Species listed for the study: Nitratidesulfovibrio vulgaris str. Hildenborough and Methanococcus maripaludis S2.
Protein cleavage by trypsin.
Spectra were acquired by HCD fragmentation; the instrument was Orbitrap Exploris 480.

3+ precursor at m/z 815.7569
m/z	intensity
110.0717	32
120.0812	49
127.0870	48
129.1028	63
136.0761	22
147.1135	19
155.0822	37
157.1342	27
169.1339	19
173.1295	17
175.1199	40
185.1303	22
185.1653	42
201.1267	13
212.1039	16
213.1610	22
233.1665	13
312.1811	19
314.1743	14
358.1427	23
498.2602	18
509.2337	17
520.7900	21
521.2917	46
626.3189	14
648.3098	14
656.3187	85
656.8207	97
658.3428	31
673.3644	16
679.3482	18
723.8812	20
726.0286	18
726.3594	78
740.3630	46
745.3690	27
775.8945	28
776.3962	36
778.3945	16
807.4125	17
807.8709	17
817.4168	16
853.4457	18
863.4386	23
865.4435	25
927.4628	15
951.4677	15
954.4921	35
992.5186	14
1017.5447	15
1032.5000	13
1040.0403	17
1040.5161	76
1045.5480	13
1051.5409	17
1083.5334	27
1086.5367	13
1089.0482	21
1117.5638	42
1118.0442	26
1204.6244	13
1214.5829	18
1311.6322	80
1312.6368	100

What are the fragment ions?
175.12  y1 +R
312.18  y2 +H
498.26  y3 +W
626.32  y4 +Q
740.36  y5 +N
853.45  y6 +I
954.49  y7 +T
1083.53  y8 +E
1214.58  y9 +M
1311.63  y10 +P
656.32  y10^2
726.03  y19^3
213.16  b2 +VL
1017.54  b11-18
185.17  a2
358.14  internal-PME
110.07  Imm-H
656.82  y10^2 iso1
1312.64  y10 iso1

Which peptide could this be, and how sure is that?
1. VLGPPEQGLGSVPMETINQWHR (secure, 99%)